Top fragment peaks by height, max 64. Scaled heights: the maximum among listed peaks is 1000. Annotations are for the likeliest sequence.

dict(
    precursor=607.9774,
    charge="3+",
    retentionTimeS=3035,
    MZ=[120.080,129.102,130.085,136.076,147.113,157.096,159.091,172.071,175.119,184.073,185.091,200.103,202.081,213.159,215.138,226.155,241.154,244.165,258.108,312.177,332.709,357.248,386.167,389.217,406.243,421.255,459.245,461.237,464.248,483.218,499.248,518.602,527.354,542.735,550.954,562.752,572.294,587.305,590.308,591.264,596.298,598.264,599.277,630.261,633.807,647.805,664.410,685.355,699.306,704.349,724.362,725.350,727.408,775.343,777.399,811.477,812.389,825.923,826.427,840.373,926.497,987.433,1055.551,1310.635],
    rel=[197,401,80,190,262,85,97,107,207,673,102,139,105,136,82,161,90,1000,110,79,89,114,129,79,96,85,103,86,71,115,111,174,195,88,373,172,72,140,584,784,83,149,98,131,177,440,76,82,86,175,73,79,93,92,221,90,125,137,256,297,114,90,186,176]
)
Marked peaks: 147.11 (y1 +K), 244.17 (y2 +P), 357.25 (y3 +L), 527.35 (y5 +GL), 664.41 (y6 +H), 332.71 (y6++), 811.48 (y7 +F), 406.24 (y7++), 926.50 (y8 +D), 1055.55 (y9 +E), 685.36 (y12++ +SNI), 777.40 (y14++ +PS), 518.60 (y14+++), 825.92 (y15++ +P), 550.95 (y15+++), 172.07 (b2 +(+43.01)-GA), 129.10 (y1-H2O), 130.09 (y1-NH3), 226.16 (y2-H2O), 386.17 (internal PSSN), 421.26 (internal HGLL), 483.22 (internal PPSSN), 499.25 (internal PSSNI), 596.30 (internal PPSSNI), 120.08 (Imm-F), 826.43 (y15++ 13C)
Likeliest peptide: (+43.01)-GAPPSSNIEDFHGLLPK
Probability: 99%
Mods: carbamylation on the N-terminus | Elemental formula: C81H124N22O26 | Mass error: +2.6 ppm | Matched intensity: 43% | Source protein: Matrin-3 (MATR3, P43243) | Neutral mass: 1820.910 Da | Stretches of unproven order: G1-A2, P4-S5, S6-I8, G13-L14

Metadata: Derived from Homo sapiens. Protein cleavage by trypsin. The data were collected using HCD fragmentation.